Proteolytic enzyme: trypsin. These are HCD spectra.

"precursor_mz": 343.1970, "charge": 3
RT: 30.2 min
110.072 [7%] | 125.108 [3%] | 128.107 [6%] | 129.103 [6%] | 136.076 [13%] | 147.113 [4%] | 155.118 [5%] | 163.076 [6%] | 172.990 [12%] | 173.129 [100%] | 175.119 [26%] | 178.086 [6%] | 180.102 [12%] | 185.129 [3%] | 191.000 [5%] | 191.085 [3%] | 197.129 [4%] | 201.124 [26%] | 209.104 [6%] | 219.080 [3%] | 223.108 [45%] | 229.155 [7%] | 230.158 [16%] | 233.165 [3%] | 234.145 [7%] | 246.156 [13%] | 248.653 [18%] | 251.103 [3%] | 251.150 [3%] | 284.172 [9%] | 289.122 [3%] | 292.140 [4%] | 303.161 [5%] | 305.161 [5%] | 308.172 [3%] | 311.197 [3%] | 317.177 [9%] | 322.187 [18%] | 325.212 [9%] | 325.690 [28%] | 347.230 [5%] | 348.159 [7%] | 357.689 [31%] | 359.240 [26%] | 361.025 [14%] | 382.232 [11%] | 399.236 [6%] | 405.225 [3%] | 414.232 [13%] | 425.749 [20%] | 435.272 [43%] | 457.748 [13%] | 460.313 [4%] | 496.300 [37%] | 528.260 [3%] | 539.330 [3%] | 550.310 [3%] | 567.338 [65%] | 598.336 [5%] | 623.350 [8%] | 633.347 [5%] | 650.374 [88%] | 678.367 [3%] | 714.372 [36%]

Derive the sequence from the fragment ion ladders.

A precursor at m/z 343.1970 with charge 3+ means a neutral mass of 1026.569 Da.

For the y series, read from the C-terminus and start from water plus a proton (19.018):
y1 175.119: +156.101 = R
y2 246.156: +71.037 = A
y3 359.240: +113.084 = L/I
y4 496.300: +137.060 = H
y5 567.338: +71.038 = A
y6 714.372: +147.034 = M(+15.99)
Gap between the last y ion and the whole peptide (MH+): 313.20 = a stretch of undetermined residues

Putting the steps together: [313.20]M(ox)AHLAR. This is not a full sequence. Leu and Ile weigh the same, so both are written L.

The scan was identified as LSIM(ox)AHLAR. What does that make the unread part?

LSI weighs 313.200, for the gap of 313.20.
Its calculated mass is 1026.564 Da, and the precursor gives 1026.569.

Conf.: 0.99
Interpreted peaks:
  110.072 imm(H)
  173.129 a2
  175.119 y1
  185.129 int LA
  191.085 int M(ox)A-28
  201.124 b2
  209.104 int AH
  219.080 int M(ox)A
  246.156 y2
  248.653 y4^2+
  251.150 int HL
  284.172 y5^2+
  322.187 int AHL
  325.690 y6-64^2+
  348.159 int SIM(ox)
  357.689 y6^2+
  359.240 y3
  382.232 y7-64^2+
  414.232 y7^2+
  425.749 y8-64^2+
  457.748 y8^2+
  496.300 y4
  550.310 y5-17
  567.338 y5
  650.374 y6-64
  714.372 y6